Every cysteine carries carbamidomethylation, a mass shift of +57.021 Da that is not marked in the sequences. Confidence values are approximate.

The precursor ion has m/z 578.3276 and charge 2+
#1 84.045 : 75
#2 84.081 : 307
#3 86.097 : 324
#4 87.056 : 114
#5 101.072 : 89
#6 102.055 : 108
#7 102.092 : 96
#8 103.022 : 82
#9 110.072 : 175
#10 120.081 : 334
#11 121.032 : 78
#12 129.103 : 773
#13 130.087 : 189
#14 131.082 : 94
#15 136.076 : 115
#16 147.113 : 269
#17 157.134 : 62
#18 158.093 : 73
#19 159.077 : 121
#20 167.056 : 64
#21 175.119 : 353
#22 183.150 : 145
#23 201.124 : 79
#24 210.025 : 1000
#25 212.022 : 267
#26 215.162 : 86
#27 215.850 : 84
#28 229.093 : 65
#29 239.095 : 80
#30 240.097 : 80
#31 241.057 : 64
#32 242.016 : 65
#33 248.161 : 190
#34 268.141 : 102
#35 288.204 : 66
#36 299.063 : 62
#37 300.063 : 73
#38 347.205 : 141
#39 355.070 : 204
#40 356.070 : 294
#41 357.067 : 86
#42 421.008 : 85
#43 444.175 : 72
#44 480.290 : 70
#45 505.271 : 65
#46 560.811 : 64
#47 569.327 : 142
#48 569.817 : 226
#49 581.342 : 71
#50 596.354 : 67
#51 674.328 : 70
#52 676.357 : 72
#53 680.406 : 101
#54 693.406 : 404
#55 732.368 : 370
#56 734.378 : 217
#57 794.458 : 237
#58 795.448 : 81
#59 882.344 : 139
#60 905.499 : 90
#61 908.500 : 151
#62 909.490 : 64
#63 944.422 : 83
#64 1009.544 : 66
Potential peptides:
  (pyro)-QRIVTVNNTK | confident
Mods: cyclisation to pyroglutamate on the N-terminus | Chemical formula: C49H86N16O16 | Theoretical neutral mass: 1154.6408 Da | Mass error: -0.1 ppm | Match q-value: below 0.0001 | Protein: ATP synthase gamma chain, chloroplastic (ATP, D8LBF0) | Taxon: Ectocarpus siliculosus | Measured neutral mass: 1154.641 Da | Residues whose order the peaks leave open: Q1-R2, I3-V4
Interpreted peaks: 147.113 = y1, 248.161 = y2, 676.357 = y6, 268.141 = b2, 480.290 = b4, 581.342 = b5, 680.406 = b6, 794.458 = b7, 908.500 = b8, 1009.544 = b9, 505.271 = b9^2, 129.103 = y1-H2O, 130.087 = y1-NH3, 84.045 = a1, 569.327 = prec-H2O^2, 569.817 = prec-NH3^2, 84.081 = imm(K-NH3), 86.097 = imm(L/I), 87.056 = imm(N), 101.072 = imm(Q)

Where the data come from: Origin (species): Ectocarpus siliculosus. The sample: strain: Ec32; material: histones from isolated nuclei; extract: acid-extracted histones, SDS-PAGE gel band, protease digest. The protease used was trypsin. Acquisition details: instrument Q Exactive HF-X, fragmentation HCD.